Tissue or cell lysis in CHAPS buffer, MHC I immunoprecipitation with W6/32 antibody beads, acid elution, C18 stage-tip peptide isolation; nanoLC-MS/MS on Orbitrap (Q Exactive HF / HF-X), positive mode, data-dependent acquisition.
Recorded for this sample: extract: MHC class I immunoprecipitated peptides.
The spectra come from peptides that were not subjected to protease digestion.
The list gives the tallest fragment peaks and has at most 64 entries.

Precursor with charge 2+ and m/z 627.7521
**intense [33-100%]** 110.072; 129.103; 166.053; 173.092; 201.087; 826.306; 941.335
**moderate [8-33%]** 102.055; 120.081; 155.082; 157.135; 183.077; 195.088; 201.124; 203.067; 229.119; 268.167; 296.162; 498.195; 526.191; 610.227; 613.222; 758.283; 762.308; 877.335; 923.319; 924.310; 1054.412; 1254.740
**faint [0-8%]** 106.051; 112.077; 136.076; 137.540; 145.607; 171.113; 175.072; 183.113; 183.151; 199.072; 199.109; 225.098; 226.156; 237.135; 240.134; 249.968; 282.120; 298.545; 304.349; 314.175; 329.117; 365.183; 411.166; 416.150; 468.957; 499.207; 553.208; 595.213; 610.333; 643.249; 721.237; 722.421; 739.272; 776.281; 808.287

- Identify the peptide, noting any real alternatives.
  EAIDSEGHSYM[Oxidation]
Estimated confidence: high

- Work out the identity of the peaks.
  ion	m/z
b2	201.087
y8	941.335
y7	826.306
a2	173.092
y1	166.053
imm(H)	110.072
y5	610.227
b2-H2O	183.077
y8-H2O	923.319
y8-CH4SO	877.335
int(ID)	229.119
a1	102.055
b3-H2O	296.162
int(DS)	203.067
y9	1054.412
int(GH)	195.088
int(ID-CO)	201.124
y7-CH4SO	762.308
y4	553.208
y6	739.272
y7-H2O	808.287
int(GHS)	282.120
y3	416.150
imm(Y)	136.076
int(HS)	225.098
int(DS-CO)	175.072
b3	314.175
y2	329.117